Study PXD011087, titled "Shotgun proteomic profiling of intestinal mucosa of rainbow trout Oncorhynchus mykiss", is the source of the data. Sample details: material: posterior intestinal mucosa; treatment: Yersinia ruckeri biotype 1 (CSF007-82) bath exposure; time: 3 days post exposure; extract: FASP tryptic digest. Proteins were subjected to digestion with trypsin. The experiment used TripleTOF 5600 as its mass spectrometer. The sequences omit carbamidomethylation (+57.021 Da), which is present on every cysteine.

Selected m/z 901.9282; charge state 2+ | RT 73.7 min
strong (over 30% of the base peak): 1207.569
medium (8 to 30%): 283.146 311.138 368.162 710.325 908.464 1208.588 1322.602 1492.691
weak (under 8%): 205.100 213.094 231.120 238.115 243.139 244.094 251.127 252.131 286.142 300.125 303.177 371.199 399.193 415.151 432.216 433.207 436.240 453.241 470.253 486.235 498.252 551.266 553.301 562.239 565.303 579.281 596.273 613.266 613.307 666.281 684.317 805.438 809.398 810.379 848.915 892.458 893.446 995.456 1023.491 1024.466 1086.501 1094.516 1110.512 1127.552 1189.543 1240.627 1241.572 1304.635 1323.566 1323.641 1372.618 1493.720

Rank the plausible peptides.
YFGLDPSDVVMFEQR
Conf.: 0.99

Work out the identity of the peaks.
303.177 -> y2 +QR | 432.216 -> y3 +E | 579.281 -> y4 +F | 710.325 -> y5 +M | 809.398 -> y6 +V | 908.464 -> y7 +V | 1023.491 -> y8 +D | 1110.512 -> y9 +S | 1207.569 -> y10 +P | 1322.602 -> y11 +D | 1492.691 -> y13 +GL | 311.138 -> b2 +YF | 368.162 -> b3 +G | 596.273 -> b5 +LD | 283.146 -> a2 | 433.207 -> internal-FGLD | 498.252 -> internal-PSDVV

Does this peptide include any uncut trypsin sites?
It has none.

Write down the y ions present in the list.
y2, y3, y4, y5, y6, y7, y8, y9, y10, y11 and y13.

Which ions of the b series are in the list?
b2, b3 and b5.

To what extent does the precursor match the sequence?
Referenced to the computed m/z of 901.9245, the error is +4.1 ppm.